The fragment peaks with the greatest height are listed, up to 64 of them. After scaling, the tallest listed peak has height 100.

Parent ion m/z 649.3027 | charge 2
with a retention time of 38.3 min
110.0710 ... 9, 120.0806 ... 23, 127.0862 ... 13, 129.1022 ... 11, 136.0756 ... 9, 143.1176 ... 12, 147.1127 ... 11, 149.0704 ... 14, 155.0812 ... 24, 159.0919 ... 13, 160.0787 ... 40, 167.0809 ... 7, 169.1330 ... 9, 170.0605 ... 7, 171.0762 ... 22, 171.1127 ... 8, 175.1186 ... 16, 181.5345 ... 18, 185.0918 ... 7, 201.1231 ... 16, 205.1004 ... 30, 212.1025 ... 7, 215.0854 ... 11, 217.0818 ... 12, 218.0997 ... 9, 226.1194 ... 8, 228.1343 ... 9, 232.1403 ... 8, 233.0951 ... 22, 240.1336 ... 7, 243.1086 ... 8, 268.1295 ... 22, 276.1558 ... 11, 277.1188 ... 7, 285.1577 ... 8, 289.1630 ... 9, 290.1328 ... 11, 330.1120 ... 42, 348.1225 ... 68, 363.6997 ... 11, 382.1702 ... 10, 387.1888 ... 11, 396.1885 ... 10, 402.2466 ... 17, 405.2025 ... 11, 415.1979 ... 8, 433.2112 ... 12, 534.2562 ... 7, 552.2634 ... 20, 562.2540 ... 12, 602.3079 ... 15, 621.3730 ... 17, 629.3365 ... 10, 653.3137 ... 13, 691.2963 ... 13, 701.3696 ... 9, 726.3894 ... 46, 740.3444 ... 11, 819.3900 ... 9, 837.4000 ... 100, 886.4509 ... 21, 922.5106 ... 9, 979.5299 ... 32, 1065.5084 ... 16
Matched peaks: 147.1127 [y1], 276.1558 [y2], 405.2025 [y3], 552.2634 [y4], 653.3137 [y5], 740.3444 [y6], 837.4000 [y7], 1065.5084 [y9], 233.0951 [b2], 348.1225 [b3], 129.1022 [y1-H2O], 387.1888 [y3-H2O], 534.2562 [y4-H2O], 819.3900 [y7-H2O], 215.0854 [b2-H2O], 330.1120 [b3-H2O], 205.1004 [a2], 433.2112 [PSTF internal], 562.2540 [PSTFE internal], 691.2963 [PSTFEE internal], 120.0806 [immonium F]
Best hit: MTDLPSTFEEK
Posterior probability: 0.99
Close rivals: nothing close
Modified residues: none | Error: +0.1 ppm | Intensity explained: 44% | Bonds covered: 9 of 10 | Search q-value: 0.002 | From protein: Sterol carrier protein 2 (Scp2, P32020) | Residues: 260-270 | Species: Mus musculus | Cleavage: one end was not made by the enzyme | Order not shown by the fragments: M1-T2

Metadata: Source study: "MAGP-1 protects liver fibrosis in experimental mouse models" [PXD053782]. The biological material was derived from Mus musculus. Experimental condition: material: liver extracellular matrix scaffold; genotype: wild type (Mfap2+/+ littermate); treatment: carbon tetrachloride (CCl4) injection; time: 8 weeks of CCl4; extract: decellularized insoluble matrix, in-solution digest. The protease used was trypsin. Acquisition details: instrument LTQ Orbitrap Elite, fragmentation HCD.